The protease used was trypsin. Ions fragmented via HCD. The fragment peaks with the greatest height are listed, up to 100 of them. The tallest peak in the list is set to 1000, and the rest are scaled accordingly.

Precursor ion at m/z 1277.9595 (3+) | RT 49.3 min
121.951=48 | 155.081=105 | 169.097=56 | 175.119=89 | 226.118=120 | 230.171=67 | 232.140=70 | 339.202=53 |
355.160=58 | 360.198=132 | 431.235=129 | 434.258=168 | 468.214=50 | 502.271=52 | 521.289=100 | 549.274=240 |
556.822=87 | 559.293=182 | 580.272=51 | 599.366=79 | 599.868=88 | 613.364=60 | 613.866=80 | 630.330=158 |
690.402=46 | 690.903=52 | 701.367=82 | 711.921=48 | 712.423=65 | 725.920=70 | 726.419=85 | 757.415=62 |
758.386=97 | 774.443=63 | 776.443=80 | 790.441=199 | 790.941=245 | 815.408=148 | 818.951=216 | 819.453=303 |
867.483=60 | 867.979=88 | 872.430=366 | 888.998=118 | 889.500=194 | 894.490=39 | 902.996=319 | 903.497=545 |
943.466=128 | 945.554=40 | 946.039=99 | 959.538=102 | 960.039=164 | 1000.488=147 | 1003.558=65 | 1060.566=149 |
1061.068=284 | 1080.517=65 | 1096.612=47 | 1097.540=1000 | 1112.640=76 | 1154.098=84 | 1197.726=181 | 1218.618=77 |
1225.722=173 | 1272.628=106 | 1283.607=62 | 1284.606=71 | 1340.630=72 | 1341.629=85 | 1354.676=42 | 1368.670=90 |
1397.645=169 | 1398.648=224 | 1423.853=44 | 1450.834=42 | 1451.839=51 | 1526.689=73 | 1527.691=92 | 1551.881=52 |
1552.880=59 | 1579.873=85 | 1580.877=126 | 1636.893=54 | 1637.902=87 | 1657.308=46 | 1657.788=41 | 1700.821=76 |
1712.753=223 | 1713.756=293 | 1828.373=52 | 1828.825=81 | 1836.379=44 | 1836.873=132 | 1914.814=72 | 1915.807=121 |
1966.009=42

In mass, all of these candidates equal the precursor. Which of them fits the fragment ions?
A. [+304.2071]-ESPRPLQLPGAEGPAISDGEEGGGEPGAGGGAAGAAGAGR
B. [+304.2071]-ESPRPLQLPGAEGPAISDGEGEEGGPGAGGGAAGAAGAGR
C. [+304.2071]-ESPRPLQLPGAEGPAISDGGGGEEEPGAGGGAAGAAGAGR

A fits best. Number of matched b and y ions: 39 for A, 37 for B and 35 for C.

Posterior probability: 90%
Annotation: y1 175.119, y2 232.140, y4 360.198, y5 431.235, y6 502.271, y7 559.293, y8 630.330, y9 701.367, y10 758.386, y11 815.408, y12 872.430, y13 943.466, y14 1000.488, y15 1097.540, y15++ 549.274, y17 1283.607, y18 1340.630, y19 1397.645, y20 1526.689, y22 1712.753, y24 1914.814, b1 434.258, b2 521.289, b4 774.443, b7 1112.640, b7++ 556.822, b8 1225.722, b8++ 613.364, b10++ 690.402, b11 1450.834, b11++ 725.920, b12 1579.873, b12++ 790.441, b13 1636.893, b13++ 818.951, b14++ 867.483, b15++ 902.996, b16++ 959.538, b18++ 1060.566, y15-NH3 1080.517, b4-NH3 757.415, b15-NH3++ 894.490, b34-NH3++ 1657.308, a8 1197.726, a12 1551.881, int. PG 155.081, int. PA 169.097, int. PGA 226.118, int. PLQ 339.202, int. PGAE 355.160, b8++ M+1 613.866, b10++ M+1 690.903, b11++ M+1 726.419, b12++ M+1 790.941, b13++ M+1 819.453, b14++ M+1 867.979, b15++ M+1 903.497, b16++ M+1 960.039, b18++ M+1 1061.068, y17 M+1 1284.606, y18 M+1 1341.629, y19 M+1 1398.648, b11 M+1 1451.839, y20 M+1 1527.691, a12 M+1 1552.880, b12 M+1 1580.877, b13 M+1 1637.902, y22 M+1 1713.756, y24 M+1 1915.807